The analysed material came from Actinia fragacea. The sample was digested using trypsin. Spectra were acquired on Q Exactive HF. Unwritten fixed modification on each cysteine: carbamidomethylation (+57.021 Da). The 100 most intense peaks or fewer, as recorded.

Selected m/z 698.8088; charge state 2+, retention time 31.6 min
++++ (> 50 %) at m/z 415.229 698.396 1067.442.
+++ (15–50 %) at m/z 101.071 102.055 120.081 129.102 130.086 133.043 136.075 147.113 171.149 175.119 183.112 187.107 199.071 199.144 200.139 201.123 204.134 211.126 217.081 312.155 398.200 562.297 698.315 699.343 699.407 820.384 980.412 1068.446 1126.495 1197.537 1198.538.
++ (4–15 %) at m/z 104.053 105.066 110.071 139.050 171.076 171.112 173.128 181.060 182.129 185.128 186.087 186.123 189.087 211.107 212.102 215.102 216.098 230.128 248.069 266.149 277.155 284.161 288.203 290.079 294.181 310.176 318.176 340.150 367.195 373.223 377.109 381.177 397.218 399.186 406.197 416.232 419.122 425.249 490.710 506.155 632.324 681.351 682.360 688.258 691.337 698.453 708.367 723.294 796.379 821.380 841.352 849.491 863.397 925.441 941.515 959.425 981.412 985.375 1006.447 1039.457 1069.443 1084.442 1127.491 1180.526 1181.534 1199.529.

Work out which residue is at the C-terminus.
Lysine (K)

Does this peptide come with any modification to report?
None.

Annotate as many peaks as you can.
a1 = 102.055, F immonium = 120.081, y1-H2O = 129.102, y1-NH3 = 130.086, C(cam) immonium = 133.043, y1 = 147.113, int. SI-CO = 173.128, int. SI-H2O = 183.112, y2-H2O = 186.123, y2-NH3 = 187.107, a2 = 189.087, b2-H2O = 199.071, int. SI = 201.123, y2 = 204.134, int. PN = 212.102, b2 = 217.081, int. SC = 248.069, int. CE = 290.079, b3-H2O = 312.155, y3 = 318.176, int. SCE = 377.109, y4-H2O = 397.218, y4-NH3 = 398.200, b4-H2O = 399.186, y4 = 415.229, y4 isotope = 416.232, int. CEE = 419.122, y8++ = 490.710, int. SCEE = 506.155, y5 = 562.297, b6-H2O = 688.258, y6 = 691.337, y7 = 820.384, y8 = 980.412, y8 isotope = 981.412, y9 = 1067.442, y9 isotope = 1068.446, y9 2nd isotope = 1069.443, y10 = 1180.526, y10 isotope = 1181.534

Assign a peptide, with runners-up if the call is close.
ESISCEEFPNGK, 0.99

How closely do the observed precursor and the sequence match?
The expected m/z is 698.8061, making the error +3.9 ppm.

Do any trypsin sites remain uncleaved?
None.

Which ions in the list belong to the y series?
y1, y2, y3, y4, y5, y6, y7, y8, y9 and y10.

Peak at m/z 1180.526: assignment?
The peak at m/z 1180.526 is assigned to y10, which represents the last 10 residues (ISCEEFPNGK), charge 1+.